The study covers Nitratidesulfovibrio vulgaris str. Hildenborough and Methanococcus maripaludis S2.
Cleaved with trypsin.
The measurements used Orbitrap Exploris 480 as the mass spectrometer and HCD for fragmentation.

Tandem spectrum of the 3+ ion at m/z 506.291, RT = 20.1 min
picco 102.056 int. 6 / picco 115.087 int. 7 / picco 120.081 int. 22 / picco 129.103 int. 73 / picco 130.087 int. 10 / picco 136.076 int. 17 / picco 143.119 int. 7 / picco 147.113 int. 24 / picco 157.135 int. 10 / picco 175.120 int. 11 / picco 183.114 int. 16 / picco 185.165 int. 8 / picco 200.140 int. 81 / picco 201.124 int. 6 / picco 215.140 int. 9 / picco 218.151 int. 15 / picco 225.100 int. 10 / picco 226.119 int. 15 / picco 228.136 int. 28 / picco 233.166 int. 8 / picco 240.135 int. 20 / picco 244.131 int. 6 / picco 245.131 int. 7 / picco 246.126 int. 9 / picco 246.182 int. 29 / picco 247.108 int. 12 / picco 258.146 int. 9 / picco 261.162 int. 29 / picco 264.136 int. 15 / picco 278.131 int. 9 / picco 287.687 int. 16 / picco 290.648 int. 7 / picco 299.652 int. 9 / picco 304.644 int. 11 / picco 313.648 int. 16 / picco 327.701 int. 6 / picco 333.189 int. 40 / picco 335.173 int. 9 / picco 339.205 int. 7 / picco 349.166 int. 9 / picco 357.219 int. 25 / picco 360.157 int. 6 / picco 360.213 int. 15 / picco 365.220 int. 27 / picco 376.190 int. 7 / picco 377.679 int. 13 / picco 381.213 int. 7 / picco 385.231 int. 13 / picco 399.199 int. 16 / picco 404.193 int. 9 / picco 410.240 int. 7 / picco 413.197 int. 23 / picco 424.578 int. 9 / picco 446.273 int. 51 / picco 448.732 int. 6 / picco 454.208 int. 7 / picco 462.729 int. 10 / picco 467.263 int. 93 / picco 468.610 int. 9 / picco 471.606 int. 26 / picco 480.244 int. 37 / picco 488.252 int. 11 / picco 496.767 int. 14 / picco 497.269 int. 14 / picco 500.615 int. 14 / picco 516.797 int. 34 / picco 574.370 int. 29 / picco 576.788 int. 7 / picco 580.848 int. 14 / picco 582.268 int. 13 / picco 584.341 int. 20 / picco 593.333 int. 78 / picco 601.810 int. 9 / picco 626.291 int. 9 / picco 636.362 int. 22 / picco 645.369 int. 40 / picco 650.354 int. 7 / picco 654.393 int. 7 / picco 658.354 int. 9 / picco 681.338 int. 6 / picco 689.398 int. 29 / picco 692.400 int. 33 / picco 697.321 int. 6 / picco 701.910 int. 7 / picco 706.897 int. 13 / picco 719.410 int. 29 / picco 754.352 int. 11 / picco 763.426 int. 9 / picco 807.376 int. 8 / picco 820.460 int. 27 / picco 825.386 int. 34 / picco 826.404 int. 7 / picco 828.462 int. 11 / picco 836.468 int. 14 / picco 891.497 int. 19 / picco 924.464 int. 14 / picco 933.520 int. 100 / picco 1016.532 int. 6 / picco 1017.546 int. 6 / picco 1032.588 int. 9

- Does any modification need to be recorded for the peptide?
  None to report.

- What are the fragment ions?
  E immonium 102.06
F immonium 120.08
y1 175.12
a2 200.14
b2 228.14
y5 2+ 287.69
y3 333.19
PFD internal 360.16
y4 446.27
y8 2+ 467.26
PFDK internal 488.25
p-NH3 3+ 500.62
y9 2+ 516.80
y5 574.37
y10 2+ 580.85
b5 584.34
y11-H2O 2+ 636.36
y11 2+ 645.37
y6 689.40
y12 2+ 701.91
b7 828.46
y7 836.47
y8 933.52
y9 1032.59

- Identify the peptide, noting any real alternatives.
  NLEKVPFDKIGTR
Match confidence: confident